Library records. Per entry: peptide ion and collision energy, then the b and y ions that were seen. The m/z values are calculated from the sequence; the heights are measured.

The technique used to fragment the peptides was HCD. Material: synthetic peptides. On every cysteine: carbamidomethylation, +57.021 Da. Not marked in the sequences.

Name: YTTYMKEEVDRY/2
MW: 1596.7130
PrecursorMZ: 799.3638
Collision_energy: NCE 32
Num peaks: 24
182.081 2 y1
265.118 32 b2
338.182 33 y2
366.166 15 b3
453.209 7 y3
469.733 12 y7++
529.229 6 b4
535.253 17 y8++
552.278 15 y4
616.784 21 y9++
660.270 2 b5
667.308 33 y10++
681.320 34 y5
708.827 12 b11++
717.832 50 y11++
810.363 78 y6
917.407 6 b7
938.458 100 y7
1046.450 2 b8
1069.498 89 y8
1232.562 48 y9
1260.545 4 b10
1333.609 42 y10
1434.657 6 y11

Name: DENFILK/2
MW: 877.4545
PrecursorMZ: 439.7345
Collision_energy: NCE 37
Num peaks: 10
147.113 86 y1
245.077 38 b2
260.197 100 y2
260.678 1 y4++
359.120 24 b3
373.281 25 y3
506.188 7 b4
520.349 15 y4
634.392 17 y5
763.435 1 y6

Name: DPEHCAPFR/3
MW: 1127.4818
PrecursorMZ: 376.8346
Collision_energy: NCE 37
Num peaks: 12
175.119 57 y1
210.124 12 y3++
213.087 2 b2
322.187 32 y2
342.130 2 b3
394.187 7 y6++
419.240 100 y3
479.188 3 b4
490.277 25 y4
650.308 40 y5
787.367 5 y6
916.409 2 y7

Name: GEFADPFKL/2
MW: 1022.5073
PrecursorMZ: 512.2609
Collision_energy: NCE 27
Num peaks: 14
132.102 32 y1
187.071 56 b2
260.197 20 y2
310.176 2 y5++
334.140 42 b3
405.177 7 b4
407.265 4 y3
419.229 38 y7++
504.318 85 y4
520.204 8 b5
619.345 49 y5
690.382 60 y6
764.325 13 b7
837.451 100 y7

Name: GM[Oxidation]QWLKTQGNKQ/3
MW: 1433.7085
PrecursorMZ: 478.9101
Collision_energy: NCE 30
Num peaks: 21
147.076 100 y1
195.111 5 y3++
205.064 92 b2
275.171 26 y2
287.651 4 y5++
333.123 40 b3
338.175 13 y6++
389.214 9 y3
402.222 78 y7++
431.218 4 b7++
446.236 85 y4
458.764 82 y8++
519.202 14 b4
551.804 86 y9++
574.294 13 y5
615.833 71 y10++
632.286 9 b5
675.342 55 y6
803.437 28 y7
916.521 19 y8
1102.600 2 y9

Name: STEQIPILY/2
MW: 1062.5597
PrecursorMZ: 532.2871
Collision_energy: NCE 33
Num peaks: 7
182.081 100 y1
295.165 44 y2
446.188 45 b4
505.302 23 y4
559.272 38 b5
656.325 26 b6
769.409 18 b7

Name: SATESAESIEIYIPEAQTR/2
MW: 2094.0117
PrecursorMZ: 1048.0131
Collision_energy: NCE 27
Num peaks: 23
175.119 3 y1
260.124 1 b3
276.167 3 y2
389.167 4 b4
404.225 2 y3
475.262 4 y4
476.199 2 b5
547.236 4 b6
676.278 7 b7
701.358 100 y6
763.310 5 b8
814.442 25 y7
876.395 2 b9
977.505 43 y8
1005.437 7 b10
1090.589 21 y9
1118.521 5 b11
1219.632 34 y10
1281.584 4 b12
1332.716 11 y11
1419.748 15 y12
1548.790 5 y13
1706.859 2 y15

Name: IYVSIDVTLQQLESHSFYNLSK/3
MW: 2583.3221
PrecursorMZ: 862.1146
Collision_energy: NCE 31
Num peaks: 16
147.113 35 y1
234.145 22 y2
277.155 100 b2
347.229 11 y3
461.272 16 y4
463.255 16 b4
858.436 17 y7
947.489 12 y16++
995.495 16 y8
1005.002 40 y17++
1082.526 30 y9
1105.060 13 y19++
1211.569 18 y10
1324.653 15 y11
1452.712 17 y12
1580.770 17 y13

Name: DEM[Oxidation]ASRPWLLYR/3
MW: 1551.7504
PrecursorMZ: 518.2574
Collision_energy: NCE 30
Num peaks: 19
175.119 7 y1
226.137 1 y3++
245.077 17 b2
282.679 1 y4++
338.182 5 y2
353.645 1 b6++
392.112 8 b3
424.245 3 y6++
451.266 12 y3
502.295 7 y7++
545.811 36 y8++
564.350 7 y4
581.330 100 y9++
654.848 67 y10++
706.282 1 b6
719.369 1 y11++
750.430 3 y5
847.482 11 y6
989.415 1 b8

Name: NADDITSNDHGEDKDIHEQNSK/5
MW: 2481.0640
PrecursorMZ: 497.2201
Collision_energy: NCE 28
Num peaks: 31
147.113 5 y1
186.087 14 b2
234.145 2 y2
301.114 2 b3
348.188 1 y3
371.678 9 y6++
405.198 5 y10+++
416.141 18 b4
428.220 29 y7++
467.220 1 y12+++
476.246 3 y4
485.733 4 y8++
512.906 9 y13+++
529.225 6 b5
549.781 6 y9++
551.248 6 y14+++
589.263 23 y15+++
605.289 7 y5
607.294 4 y10++
618.273 76 y16+++
651.956 100 y17+++
689.651 11 y18+++
700.326 9 y12++
727.993 4 y19+++
742.348 4 y6
766.335 2 y20+++
768.856 5 y13++
826.369 2 y14++
883.390 2 y15++
926.906 2 y16++
977.430 1 y17++

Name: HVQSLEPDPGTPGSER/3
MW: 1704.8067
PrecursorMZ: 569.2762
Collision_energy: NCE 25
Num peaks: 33
175.119 1 y1
237.135 6 b2
273.138 31 y5++
283.158 3 b5++
304.162 1 y2
323.661 4 y6++
347.680 4 b6++
365.193 4 b3
391.194 1 y3
396.206 1 b7++
400.698 97 y8++
448.215 5 y4
452.225 8 b4
453.719 1 b8++
502.246 3 b9++
506.738 45 y10++
530.757 3 b10++
545.268 76 y5
565.309 17 b5
571.260 1 y11++
581.280 6 b11++
646.315 7 y6
671.318 1 y13++
694.352 100 b6
703.337 11 y7
791.405 1 b7
800.390 52 y8
906.432 52 b8
915.417 4 y9
1012.469 8 y10
1060.506 3 b10
1141.512 1 y11
1161.553 5 b11

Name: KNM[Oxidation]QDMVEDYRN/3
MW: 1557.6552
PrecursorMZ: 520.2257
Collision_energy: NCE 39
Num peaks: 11
133.061 40 y1
243.145 4 b2
289.162 8 y2
317.137 9 b5++
452.225 100 y3
518.239 3 b4
567.252 35 y4
633.266 25 b5
696.295 45 y5
764.307 16 b6
795.363 19 y6

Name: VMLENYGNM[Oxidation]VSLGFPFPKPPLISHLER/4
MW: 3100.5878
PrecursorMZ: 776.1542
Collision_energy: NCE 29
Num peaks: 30
175.119 18 y1
231.116 52 b2
304.162 3 y2
321.172 4 y5++
344.200 15 b3
417.246 5 y3
429.591 6 y11+++
473.243 8 b4
482.782 5 y8++
510.965 12 y13+++
531.309 100 y9++
554.305 5 y4
641.337 14 y5
643.883 43 y11++
717.417 11 y12++
750.349 8 b6
754.421 10 y6
765.943 65 y13++
839.477 18 y14++
867.988 53 y15++
921.413 7 b8
924.530 20 y16++
964.557 10 y8
968.046 56 y17++
1017.580 21 y18++
1061.610 66 y9
1068.449 7 b9
1176.630 6 y21++
1286.758 23 y11
1530.879 6 y13

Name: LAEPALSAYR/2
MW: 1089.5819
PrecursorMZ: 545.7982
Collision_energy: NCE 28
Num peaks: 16
175.119 8 y1
185.128 59 b2
314.171 25 b3
338.182 4 y2
340.690 4 y6++
389.216 69 y7++
409.219 7 y3
453.738 6 y8++
482.261 3 b5
489.256 10 y9++
496.251 33 y4
609.336 12 y5
680.373 13 y6
777.425 100 y7
906.468 18 y8
977.505 9 y9